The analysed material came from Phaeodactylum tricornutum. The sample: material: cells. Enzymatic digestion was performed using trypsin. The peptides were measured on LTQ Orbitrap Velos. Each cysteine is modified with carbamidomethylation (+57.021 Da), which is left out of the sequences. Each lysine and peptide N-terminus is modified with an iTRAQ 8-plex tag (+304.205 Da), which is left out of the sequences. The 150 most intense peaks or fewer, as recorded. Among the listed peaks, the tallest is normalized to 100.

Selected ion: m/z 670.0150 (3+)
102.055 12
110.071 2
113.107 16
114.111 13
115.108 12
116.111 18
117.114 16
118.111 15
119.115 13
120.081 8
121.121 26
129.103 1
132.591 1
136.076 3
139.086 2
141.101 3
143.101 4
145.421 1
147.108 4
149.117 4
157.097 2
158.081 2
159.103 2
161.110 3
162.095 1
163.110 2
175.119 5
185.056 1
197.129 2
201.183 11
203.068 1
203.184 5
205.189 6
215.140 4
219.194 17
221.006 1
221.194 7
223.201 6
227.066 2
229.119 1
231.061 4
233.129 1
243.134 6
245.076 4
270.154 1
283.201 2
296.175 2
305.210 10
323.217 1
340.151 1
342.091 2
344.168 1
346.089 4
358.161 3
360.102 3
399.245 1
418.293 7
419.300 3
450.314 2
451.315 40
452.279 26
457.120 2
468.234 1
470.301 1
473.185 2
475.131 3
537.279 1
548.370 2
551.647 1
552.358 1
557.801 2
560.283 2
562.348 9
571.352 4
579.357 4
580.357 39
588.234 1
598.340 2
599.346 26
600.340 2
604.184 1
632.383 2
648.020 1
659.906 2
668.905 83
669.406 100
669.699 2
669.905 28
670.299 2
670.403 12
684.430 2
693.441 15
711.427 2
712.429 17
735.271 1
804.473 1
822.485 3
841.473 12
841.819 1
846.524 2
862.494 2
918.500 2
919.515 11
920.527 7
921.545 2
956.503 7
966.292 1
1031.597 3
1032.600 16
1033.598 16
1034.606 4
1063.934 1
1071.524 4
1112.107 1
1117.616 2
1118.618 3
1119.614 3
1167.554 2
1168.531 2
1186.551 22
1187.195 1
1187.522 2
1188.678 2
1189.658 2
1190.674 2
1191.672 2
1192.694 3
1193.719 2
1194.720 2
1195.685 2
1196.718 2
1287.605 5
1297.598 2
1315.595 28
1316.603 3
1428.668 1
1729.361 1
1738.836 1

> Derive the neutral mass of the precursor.
2007.023 Da. Working: subtract the proton mass 1.00728 from the m/z, then multiply by 3.

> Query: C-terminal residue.
K, lysine.

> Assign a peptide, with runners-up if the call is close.
FFLEDDDELEK
Assignment confidence: 0.99

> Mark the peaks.
imm E = 102.055 | reporter = 113.107 | reporter = 114.111 | reporter = 115.108 | reporter = 116.111 | reporter = 117.114 | reporter = 118.111 | reporter = 119.115 | reporter = 121.121 | int. LE-CO = 215.140 | int. ED-H2O = 227.066 | int. DD = 231.061 | int. LE = 243.134 | int. ED = 245.076 | cleaved tag = 305.210 | int. LED-H2O = 340.151 | int. EDD-H2O = 342.091 | int. DDD = 346.089 | int. LED = 358.161 | int. EDD = 360.102 | y1+ = 451.315 | b1+ = 452.279 | int. LEDD = 473.185 | int. EDDD = 475.131 | y2-H2O+ = 562.348 | a2+ = 571.352 | y2+ = 580.357 | b2+ = 599.346 | a3+ = 684.430 | y3+ = 693.441 | b3+ = 712.429 | y4-H2O+ = 804.473 | y4+ = 822.485 | b4+ = 841.473 | b5+ = 956.503 | b6+ = 1071.524 | y7+ = 1167.554 | b7-H2O+ = 1168.531 | b7+ = 1186.551 | a8+ = 1287.605 | b8+ = 1315.595 | b8+ 13C = 1316.603 | b9+ = 1428.668

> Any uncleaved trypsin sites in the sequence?
No missed sites.

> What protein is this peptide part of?
Tryptophan--tRNA ligase, cytoplasmic (PTTT1_LOCUS34907, A0A8J9TH53), residues 336 to 346.

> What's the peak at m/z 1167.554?
m/z 1167.554 is assigned as y7+, that is, the last 7 residues (DDDELEK), charge 1+.